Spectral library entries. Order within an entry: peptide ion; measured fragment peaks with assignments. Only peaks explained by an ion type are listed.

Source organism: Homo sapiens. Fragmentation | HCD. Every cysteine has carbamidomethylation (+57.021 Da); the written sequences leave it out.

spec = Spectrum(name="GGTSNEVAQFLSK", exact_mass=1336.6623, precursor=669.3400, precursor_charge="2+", ions=[(120.081, 16, "F immonium"), (129.103, 43, "y1-H2O"), (130.087, 12, "y1-NH3"), (141.066, 6, "internal-GT-H2O"), (147.114, 12, "y1"), (159.077, 7, "internal-GT"), (171.114, 6, "internal-VA"), (198.088, 8, "b3-H2O"), (200.104, 15, "internal-AQ"), (216.099, 7, "b3"), (216.136, 11, "y2-H2O"), (234.147, 55, "y2"), (285.120, 16, "b4-H2O"), (347.231, 30, "y3"), (400.148, 17, "b5-NH3"), (494.294, 53, "y4"), (529.190, 9, "b6-NH3"), (604.347, 14, "y5-H2O"), (605.335, 13, "y5-NH3"), (622.356, 16, "y5"), (693.397, 100, "y6"), (792.469, 73, "y7"), (921.508, 36, "y8"), (1035.551, 18, "y9")])
Posterior probability: 99%